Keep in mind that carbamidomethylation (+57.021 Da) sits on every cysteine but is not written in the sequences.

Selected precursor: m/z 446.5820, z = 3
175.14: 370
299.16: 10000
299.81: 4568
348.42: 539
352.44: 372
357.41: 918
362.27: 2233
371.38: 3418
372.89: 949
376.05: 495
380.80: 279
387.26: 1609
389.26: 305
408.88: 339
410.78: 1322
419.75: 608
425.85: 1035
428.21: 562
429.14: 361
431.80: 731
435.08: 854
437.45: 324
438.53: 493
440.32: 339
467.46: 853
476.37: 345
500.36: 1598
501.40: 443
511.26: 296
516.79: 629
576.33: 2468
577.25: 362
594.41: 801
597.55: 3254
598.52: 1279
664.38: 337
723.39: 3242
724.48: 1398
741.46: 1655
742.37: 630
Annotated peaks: 175.14 -> y(1)+ +R; 387.26 -> y(3)+ +VI; 500.36 -> y(4)+ +L; 597.55 -> y(5)+ +P; 372.89 -> y(6)++ +F; 594.41 -> b(7)+; 741.46 -> b(8)+ +F; 371.38 -> b(8)++; 419.75 -> b(9)++ +P; 476.37 -> b(10)++ +L; 723.39 -> b(8)-H2O+; 362.27 -> b(8)-H2O++; 410.78 -> b(9)-H2O++; 467.46 -> b(10)-H2O++; 576.33 -> b(7)-H2O+ or y(11)++; 501.40 -> y(4)+ M+1; 598.52 -> y(5)+ M+1; 724.48 -> b(8)-H2O+ M+1; 742.37 -> b(8)+ M+1
Top candidate: EGAHGAAFPLVIR
Confidence in the match: confident, 99%
Lower-ranked matches: nothing close
Formula: C61H96N18O16 | Calculated monoisotopic mass: 1336.7252 Da | Precursor mass error: -0.7 ppm | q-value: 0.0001 | Species: Trypanosoma brucei | Precursor neutral mass: 1336.724 Da | Residues whose order the peaks leave open: E1-A7, V11-I12

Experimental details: Taxonomy: Trypanosoma brucei brucei TREU927. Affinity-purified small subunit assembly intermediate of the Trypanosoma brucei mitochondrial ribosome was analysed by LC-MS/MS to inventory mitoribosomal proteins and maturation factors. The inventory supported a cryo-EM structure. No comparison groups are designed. Conditions of this sample: strain: TREU927; material: affinity-purified mitoribosomal small subunit assembly intermediate. The peptides come from proteins digested with trypsin. Acquisition was done on LTQ Orbitrap Elite. Fragments were measured at unit resolution, so match them within 0.5 m/z.